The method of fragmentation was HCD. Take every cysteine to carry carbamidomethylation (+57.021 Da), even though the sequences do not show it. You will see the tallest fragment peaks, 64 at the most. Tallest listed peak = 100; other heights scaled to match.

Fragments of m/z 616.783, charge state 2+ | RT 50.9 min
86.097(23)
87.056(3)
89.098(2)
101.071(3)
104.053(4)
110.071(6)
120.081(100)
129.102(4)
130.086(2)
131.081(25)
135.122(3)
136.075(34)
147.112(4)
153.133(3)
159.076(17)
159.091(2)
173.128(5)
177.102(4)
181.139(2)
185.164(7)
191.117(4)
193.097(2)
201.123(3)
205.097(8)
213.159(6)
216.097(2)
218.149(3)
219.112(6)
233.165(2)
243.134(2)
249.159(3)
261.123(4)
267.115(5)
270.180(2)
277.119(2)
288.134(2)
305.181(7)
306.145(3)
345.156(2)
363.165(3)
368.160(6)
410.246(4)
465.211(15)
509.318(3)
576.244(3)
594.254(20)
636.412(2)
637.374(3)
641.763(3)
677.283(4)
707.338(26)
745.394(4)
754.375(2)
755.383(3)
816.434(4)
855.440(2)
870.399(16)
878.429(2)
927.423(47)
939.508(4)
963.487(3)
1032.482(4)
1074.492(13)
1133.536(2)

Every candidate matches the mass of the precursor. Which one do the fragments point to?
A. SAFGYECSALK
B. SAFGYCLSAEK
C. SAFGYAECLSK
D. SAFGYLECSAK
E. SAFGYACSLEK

Candidate D, SAFGYLECSAK. The b and y ion matches total 8 for A, 8 for B, 8 for C, 12 for D and 8 for E.

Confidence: firm, 99%
What each peak is: {"Imm-L/I": 86.097, "Imm-F": 120.081, "y1-18": 129.102, "y1-17": 130.086, "a2": 131.081, "Imm-Y": 136.075, "y1": 147.112, "b2": 159.076, "internal-FG-28": 177.102, "internal-AF-28": 191.117, "y2-17": 201.123, "internal-FG": 205.097, "y2": 218.149, "internal-AF": 219.112, "internal-LE": 243.134, "b3-18": 288.134, "y3": 305.181, "b3": 306.145, "b4-18": 345.156, "b4": 363.165, "internal-FGY": 368.160, "y4": 465.211, "y5-18": 576.244, "y5": 594.254, "y6": 707.338, "y7": 870.399, "y8": 927.423, "y9": 1074.492}